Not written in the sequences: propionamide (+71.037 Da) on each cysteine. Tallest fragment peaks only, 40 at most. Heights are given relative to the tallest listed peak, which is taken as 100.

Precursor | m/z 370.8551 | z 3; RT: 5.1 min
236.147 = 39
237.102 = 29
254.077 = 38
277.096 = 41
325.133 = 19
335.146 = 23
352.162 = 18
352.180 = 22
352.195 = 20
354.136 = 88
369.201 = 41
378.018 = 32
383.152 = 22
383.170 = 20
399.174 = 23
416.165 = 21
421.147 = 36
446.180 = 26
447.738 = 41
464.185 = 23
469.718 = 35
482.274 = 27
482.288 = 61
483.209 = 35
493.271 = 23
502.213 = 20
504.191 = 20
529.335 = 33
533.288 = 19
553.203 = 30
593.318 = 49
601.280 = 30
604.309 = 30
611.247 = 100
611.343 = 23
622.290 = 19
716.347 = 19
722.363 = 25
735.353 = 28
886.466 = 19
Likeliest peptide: SHEFQLGHR, very high, 98%
Error: +6.1 ppm; Share of listed intensity explained: 28%; Cleavages seen: 4 of 8; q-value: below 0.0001; From protein: Kinase suppressor of Ras 2 (KSR2, Q6VAB6); Residues: 313-321; Species: Homo sapiens; Order not fixed by the main ion series: S1-H2, F4-Q5, G7-R9
Ions assigned: 369.201 y3 | 482.288 y4 | 886.466 y7 | 354.136 b3 | 593.318 y5-NH3 | 611.247 b5-H2O

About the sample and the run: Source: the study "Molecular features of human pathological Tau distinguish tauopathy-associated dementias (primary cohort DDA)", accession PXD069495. Origin (species): Homo sapiens. Experimental condition: material: cerebral cortex; clinical group: chronic traumatic encephalopathy; extract: sarkosyl-insoluble fraction. Protein digestion was performed with trypsin. Instrument used: timsTOF Pro.